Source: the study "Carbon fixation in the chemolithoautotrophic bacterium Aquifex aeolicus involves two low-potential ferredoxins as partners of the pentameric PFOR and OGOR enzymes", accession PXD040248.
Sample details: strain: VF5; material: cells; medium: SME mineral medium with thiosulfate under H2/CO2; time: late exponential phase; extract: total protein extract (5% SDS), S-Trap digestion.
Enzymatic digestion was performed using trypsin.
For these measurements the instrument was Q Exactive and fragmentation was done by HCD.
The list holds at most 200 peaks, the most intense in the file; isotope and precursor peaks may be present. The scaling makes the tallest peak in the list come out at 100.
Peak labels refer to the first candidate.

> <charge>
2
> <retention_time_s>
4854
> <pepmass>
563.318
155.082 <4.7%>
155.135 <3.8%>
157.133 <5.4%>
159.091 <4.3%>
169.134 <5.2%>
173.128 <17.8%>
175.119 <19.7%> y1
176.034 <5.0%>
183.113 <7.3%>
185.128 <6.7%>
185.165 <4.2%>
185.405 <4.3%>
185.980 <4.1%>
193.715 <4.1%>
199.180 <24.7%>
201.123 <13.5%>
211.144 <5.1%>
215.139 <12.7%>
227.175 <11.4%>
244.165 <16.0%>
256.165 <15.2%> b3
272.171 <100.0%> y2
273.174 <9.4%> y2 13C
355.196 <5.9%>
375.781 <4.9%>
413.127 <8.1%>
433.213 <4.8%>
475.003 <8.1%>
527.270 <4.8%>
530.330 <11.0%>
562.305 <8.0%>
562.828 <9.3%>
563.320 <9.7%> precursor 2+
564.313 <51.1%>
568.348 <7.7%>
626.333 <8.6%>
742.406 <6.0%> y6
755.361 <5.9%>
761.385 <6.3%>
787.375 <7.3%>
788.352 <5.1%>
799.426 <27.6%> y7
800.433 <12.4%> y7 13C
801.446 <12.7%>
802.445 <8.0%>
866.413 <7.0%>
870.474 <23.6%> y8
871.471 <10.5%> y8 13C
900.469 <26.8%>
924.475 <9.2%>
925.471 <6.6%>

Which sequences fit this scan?
AAIAGEIIDPR, 99%

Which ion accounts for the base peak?
m/z 272.171 corresponds to y2, i.e. the last 2 residues (PR), charge 1+.

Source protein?
Aconitate hydratase A (aco, O67656), residues 404 to 414.